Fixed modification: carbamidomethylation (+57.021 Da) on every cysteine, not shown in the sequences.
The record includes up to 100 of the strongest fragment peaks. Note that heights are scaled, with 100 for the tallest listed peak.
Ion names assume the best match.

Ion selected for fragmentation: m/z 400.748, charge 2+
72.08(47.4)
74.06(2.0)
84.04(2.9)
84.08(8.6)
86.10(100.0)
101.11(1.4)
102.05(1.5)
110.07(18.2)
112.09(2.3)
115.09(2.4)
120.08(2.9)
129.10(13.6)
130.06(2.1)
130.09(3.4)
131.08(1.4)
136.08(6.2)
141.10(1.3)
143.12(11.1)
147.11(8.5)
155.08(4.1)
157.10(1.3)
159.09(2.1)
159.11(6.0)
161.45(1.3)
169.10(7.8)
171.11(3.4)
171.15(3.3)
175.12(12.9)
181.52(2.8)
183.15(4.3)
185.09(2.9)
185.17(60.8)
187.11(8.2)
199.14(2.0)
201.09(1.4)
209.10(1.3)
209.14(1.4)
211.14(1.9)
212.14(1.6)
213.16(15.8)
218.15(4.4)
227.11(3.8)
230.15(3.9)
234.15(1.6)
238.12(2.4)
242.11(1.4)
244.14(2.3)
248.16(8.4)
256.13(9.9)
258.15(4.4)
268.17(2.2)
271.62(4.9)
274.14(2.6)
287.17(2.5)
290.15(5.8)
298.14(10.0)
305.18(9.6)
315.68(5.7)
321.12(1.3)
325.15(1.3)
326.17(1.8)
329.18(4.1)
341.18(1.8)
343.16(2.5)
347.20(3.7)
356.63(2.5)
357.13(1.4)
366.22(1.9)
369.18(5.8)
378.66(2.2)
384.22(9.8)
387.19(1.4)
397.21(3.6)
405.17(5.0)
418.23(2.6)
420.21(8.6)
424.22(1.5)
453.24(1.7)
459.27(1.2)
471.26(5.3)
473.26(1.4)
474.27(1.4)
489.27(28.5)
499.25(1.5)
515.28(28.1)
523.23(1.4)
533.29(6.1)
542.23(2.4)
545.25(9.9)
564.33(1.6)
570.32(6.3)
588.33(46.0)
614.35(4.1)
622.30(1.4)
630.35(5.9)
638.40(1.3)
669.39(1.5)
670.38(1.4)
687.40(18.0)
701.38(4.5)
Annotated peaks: y1 = 147.11, y2 = 248.16, y3 = 305.18, y5 = 489.27, y6 = 588.33, y7 = 687.40, b2 = 213.16, y1-H2O = 129.10, y1-NH3 = 130.09, y2-H2O = 230.15, y3-H2O = 287.17, y4-H2O = 384.22, y5-H2O = 471.26, y6-H2O = 570.32, y7-H2O = 669.39, y7-NH3 = 670.38, a2 = 185.17, int. PG = 155.08, int. SP-CO = 157.10, int. VV-CO = 171.15, int. SP = 185.09, int. VV = 199.14, int. PGT-H2O = 238.12, int. SPG = 242.11, int. PGT = 256.13, int. VSPG = 341.18, int. SPGT = 343.16, immonium V = 72.08, immonium T = 74.06, immonium K-NH3 = 84.08, immonium L/I = 86.10, immonium K = 101.11
Matches:
  IVVSPGTK [very strong]
Modifications: none
Explained intensity: 61%
Bond coverage: 6 of 7
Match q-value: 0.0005
Source protein: C3H1-type domain-containing protein (TGME49_306400, S8G6X4)
Location: 53-60
Organism: Toxoplasma gondii
Measured neutral mass: 799.481 Da
Order not fixed by the main ion series: S4-P5
Another precursor seems to contribute: VSVPAEAK [z=2] - b2 = 187.11, y2 = 218.15, y4 = 418.23, y5 = 515.28, y6 = 614.35, y7 = 701.38

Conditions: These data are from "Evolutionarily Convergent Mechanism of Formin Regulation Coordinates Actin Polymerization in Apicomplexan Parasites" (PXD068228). organism=Toxoplasma gondii ME49. The sample: strain: ME49; extract: in-gel tryptic digest. Enzyme used for proteolysis: trypsin. Mass spectrometer used: Orbitrap Eclipse.